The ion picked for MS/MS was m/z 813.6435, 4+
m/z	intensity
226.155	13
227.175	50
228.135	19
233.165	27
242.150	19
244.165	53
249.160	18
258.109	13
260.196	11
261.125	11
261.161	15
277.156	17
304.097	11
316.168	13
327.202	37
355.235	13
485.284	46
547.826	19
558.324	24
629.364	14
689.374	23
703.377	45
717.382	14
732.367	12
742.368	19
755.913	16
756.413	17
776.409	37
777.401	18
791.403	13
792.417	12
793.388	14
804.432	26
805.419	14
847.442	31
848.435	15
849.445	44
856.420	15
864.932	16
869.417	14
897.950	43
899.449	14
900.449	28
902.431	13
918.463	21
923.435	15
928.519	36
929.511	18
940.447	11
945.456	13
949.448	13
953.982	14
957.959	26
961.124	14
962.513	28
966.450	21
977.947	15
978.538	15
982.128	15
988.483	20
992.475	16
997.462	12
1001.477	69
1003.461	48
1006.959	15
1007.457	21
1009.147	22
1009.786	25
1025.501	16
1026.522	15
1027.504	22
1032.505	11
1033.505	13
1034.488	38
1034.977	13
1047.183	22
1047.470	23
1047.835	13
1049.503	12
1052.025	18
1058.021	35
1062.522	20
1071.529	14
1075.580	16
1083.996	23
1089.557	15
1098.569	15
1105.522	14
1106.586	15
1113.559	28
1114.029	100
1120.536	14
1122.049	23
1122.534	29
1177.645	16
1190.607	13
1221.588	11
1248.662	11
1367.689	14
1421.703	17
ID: ILQEYVEHQVDDAMM[Oxidation]ANAAQKFPFNTPK
Reliability: favoured
Not ruled out: ILQEYVEHQVDDAM[Oxidation]MANAAQKFPFNTPK, outside chance
The peaks do not settle the modification site.
From protein: Asparagine synthetase [glutamine-hydrolyzing] (ASNS, P08243)
Observed mass: 3250.545 Da
Fragment matches under the best match:
226.155  y2-18
227.175  b2
244.165  y2
327.202  y3-18
355.235  b3
703.377  y6
717.382  y13^2
856.420  y15^2
923.435  y24^3
940.447  y17-18^2
949.448  y17^2
966.450  y25^3
978.538  y8
1003.461  b26^3
1006.959  y18^2
1007.457  y18^2 M+1
1009.147  y26^3
1089.557  y9-17
1106.586  y9
1120.536  y20^2
1177.645  y10
1248.662  y11
Probable co-eluting peptide: VICAEEPYICKDFPETNNILK (3+, m/z 813.73): y2 260.196, b3 316.168, y9 1075.580, y10 1190.607, y12 1421.703

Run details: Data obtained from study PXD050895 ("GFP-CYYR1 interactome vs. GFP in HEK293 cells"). Sample organism: Homo sapiens. Conditions of this sample: strain: HEK293; material: cell lysate; extract: GFP-Trap affinity pull-down. Cleavage enzyme: trypsin. Fragmentation by HCD; spectra measured on Q Exactive HF-X.